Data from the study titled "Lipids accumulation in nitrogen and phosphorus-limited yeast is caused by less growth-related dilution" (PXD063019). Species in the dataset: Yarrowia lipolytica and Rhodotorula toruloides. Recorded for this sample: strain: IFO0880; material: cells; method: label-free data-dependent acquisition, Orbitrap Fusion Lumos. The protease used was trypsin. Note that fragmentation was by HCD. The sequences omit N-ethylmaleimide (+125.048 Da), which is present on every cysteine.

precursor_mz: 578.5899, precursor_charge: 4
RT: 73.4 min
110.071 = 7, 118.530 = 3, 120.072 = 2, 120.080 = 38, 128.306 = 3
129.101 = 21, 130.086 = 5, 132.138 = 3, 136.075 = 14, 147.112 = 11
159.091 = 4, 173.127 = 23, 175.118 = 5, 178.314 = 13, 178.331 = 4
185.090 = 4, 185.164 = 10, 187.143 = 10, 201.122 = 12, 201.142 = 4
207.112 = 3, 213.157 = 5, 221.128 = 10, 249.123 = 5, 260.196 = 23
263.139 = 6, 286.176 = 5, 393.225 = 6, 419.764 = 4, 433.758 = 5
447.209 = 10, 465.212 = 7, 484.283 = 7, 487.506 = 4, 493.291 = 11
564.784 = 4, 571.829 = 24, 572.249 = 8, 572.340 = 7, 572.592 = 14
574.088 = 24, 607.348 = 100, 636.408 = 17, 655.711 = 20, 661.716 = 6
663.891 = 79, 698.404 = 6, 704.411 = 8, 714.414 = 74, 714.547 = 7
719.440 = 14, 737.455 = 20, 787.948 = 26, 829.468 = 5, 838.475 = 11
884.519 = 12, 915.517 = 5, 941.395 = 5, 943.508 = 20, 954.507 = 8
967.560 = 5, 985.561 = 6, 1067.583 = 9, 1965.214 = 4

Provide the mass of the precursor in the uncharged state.
With 1.00728 as the proton mass, (m/z − 1.00728) × 4 = 2310.330 Da.

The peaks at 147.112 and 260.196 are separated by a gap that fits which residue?
Subtraction gives 113.084, which matches the residue mass of leucine or isoleucine (L/I) (113.084).

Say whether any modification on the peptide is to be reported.
No modification to report.

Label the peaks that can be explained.
imm(F) = 120.080, y1-H2O = 129.101, y1-NH3 = 130.086, y1 = 147.112, a2 = 173.127, b2 = 201.122, internal TF-CO = 221.128, internal TF = 249.123, y2 = 260.196, internal TLA = 286.176, b8-H2O++ = 433.758, b9-H2O++ = 484.283, b9++ = 493.291, y11++ = 571.829, parent-H2O++++ = 574.088, y12++ = 607.348, b6 = 636.408, y19+++ = 661.716, y13++ = 663.891, y20+++ = 704.411, y14++ = 714.414, b7-H2O = 719.440, b7 = 737.455, y15++ = 787.948, y16-H2O++ = 829.468, y16++ = 838.475, b8 = 884.519, y9 = 915.517, b9-H2O = 967.560, b9 = 985.561

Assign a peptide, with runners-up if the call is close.
1. SLKPPLTFTLAARPTATIGDLK - 0.99

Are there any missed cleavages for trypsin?
Zero missed sites.